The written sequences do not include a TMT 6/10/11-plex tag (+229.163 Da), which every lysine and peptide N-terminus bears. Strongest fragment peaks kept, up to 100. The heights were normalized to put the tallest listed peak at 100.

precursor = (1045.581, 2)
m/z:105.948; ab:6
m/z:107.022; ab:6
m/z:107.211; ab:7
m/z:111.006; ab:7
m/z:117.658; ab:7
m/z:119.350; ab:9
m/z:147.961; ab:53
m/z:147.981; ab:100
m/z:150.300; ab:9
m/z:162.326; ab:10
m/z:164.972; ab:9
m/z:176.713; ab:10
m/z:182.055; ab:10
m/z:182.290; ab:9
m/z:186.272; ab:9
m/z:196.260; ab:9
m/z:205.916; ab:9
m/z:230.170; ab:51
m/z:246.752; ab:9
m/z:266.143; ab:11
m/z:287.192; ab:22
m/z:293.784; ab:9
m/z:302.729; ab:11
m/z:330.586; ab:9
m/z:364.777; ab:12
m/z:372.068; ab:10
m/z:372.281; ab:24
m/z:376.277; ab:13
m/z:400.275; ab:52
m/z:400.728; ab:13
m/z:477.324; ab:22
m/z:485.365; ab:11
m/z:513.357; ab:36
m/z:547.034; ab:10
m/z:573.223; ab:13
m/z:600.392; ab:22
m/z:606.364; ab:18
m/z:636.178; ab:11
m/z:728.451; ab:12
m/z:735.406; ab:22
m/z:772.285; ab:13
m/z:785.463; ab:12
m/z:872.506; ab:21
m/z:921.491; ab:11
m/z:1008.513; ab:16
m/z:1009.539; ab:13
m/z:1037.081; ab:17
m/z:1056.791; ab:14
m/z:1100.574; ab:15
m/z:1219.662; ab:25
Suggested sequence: GLLSQGSPLSWEETK
Estimated probability: 99%
Formula: C88[13C]8H154N20[15N]2O29; Matched intensity: 45%; Cleavages seen: 13 of 14; Neutral mass: 2089.147 Da
Ions assigned: b2 (400.28); tag ion (230.17); b3 (513.36); a2 (372.28); b1 (287.19); b4 (600.39); y4 (735.41); y2 (477.32); b7 (872.51); y3 (606.36); precursor-17^2 (1037.08); y6 (1008.51); y1 (376.28); b6 (785.46); b5 (728.45); y5 (921.49); a3 (485.37)

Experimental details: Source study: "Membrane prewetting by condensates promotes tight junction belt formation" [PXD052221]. Origin (species): Canis lupus familiaris. Recorded for this sample: strain: MDCK-II. The protease here was trypsin. Mass spectrometer used: Orbitrap Fusion Lumos.